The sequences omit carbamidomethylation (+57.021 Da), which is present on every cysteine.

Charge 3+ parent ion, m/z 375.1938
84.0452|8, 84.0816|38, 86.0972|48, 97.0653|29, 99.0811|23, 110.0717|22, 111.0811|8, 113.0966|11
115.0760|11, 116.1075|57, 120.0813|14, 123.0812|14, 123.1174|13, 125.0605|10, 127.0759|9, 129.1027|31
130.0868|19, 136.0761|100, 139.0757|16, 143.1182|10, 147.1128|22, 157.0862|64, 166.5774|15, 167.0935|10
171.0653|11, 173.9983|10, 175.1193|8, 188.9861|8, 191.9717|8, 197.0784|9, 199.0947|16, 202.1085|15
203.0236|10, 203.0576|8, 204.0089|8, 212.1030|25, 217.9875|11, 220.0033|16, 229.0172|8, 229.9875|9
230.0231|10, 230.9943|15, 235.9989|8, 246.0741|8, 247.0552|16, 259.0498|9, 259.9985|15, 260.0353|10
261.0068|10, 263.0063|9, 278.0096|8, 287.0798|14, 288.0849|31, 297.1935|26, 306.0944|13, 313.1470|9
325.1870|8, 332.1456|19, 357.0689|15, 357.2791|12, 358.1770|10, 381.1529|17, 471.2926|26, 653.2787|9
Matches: none found
Precursor neutral mass: 1122.560 Da

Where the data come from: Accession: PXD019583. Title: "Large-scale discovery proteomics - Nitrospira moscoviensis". The sample was obtained from Nitrospira moscoviensis. Recorded for this sample: strain: M-1; genome: NZ_CP011801.1; material: cells; medium: NOB mineral salts medium with nitrite; setting: membrane bioreactor, steady state; extract: membrane protein fraction (DDM solubilised). Peptides were produced with trypsin as the protease. Measurements were performed with Q Exactive as the instrument.